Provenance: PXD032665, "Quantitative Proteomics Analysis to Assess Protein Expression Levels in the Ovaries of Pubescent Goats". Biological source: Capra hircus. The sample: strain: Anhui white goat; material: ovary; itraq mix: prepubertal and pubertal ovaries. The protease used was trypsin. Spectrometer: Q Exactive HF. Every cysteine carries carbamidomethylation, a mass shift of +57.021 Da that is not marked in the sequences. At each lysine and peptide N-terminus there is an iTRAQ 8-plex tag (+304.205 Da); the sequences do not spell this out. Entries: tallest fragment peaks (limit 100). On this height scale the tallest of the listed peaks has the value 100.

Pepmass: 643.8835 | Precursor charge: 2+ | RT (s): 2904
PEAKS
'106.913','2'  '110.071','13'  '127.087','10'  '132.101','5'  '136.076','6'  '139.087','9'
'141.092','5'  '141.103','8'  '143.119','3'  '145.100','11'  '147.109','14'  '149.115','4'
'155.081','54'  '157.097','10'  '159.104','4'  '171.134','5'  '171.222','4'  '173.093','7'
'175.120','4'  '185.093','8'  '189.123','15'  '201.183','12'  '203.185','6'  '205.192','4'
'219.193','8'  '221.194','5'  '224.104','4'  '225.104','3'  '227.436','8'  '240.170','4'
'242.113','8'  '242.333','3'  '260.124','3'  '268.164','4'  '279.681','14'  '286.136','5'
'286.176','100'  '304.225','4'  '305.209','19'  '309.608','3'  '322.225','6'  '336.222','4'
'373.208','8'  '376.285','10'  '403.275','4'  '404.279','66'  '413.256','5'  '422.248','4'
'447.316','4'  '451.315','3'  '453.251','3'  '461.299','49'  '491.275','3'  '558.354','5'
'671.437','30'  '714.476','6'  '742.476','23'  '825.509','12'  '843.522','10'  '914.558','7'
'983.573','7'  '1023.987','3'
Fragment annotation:
int(GP-CO)	127.09
y1	132.10
int(GP)	155.08
int(SP-CO)	157.10
int(AT)	173.09
int(SP)	185.09
y2	189.12
int(SPG-H2O)	224.10
int(SPG)	242.11
int(TAS)	260.12
y3-H2O	268.16
y3	286.18
intact tag	305.21
y4	373.21
a1	376.29
b1	404.28
b2	461.30
b3	558.35
b4	671.44
a5	714.48
b5	742.48
b6-H2O	825.51
b6	843.52
b7	914.56
b8-H2O	983.57
What it could be:
- VGPLATASPGL (high, 99%)
Theoretical neutral mass: 1285.7549 Da
Backbone bonds with an ion: 10 of 10
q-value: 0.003
Measured neutral mass: 1285.752 Da
Peptide ends: one end was not made by the enzyme